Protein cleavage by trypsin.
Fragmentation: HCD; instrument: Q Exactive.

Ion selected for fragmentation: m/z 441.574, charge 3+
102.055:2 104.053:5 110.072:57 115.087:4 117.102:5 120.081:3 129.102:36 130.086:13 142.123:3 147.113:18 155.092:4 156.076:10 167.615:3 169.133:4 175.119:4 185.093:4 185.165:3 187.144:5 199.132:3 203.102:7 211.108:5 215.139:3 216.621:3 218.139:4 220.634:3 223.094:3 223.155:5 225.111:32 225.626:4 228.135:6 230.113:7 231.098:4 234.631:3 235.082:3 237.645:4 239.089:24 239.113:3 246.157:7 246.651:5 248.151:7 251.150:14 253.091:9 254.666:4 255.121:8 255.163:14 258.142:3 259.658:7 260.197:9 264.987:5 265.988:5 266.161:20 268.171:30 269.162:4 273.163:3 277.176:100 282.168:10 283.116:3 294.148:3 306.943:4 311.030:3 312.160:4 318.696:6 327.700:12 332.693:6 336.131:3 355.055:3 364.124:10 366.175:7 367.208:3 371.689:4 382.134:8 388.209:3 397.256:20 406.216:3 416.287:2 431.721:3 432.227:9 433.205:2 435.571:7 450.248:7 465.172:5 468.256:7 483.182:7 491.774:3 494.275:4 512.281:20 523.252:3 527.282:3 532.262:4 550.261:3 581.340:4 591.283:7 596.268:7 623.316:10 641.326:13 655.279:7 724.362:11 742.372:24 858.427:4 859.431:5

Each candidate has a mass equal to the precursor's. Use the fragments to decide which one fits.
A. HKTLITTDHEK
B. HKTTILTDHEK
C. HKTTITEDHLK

Choose C, HKTTITEDHLK. Matched b and y fragment ions: 3 for A, 8 for B and 15 for C.

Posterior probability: 0.99
What each peak is: 102.055 Imm-E; 110.072 Imm-H; 129.102 y1-H2O; 130.086 y1-NH3; 147.113 y1; 199.132 y3^2; 225.626 b4-H2O^2; 234.631 b4^2; 248.151 b2-H2O; 260.197 y2; 266.161 b2; 282.168 b5-H2O^2; 312.160 y5-H2O^2; 332.693 b6-H2O^2; 364.124 EDH-H2O internal; 366.175 DHL internal; 367.208 b3; 371.689 y6^2; 382.134 EDH internal; 397.256 y3; 406.216 b7^2; 435.571 prec-H2O^3; 450.248 b4-H2O; 468.256 b4; 483.182 TEDH internal; 494.275 y4-H2O; 512.281 y4; 523.252 b9-H2O^2; 532.262 b9^2; 581.340 b5; 623.316 y5-H2O; 641.326 y5; 724.362 y6-H2O; 742.372 y6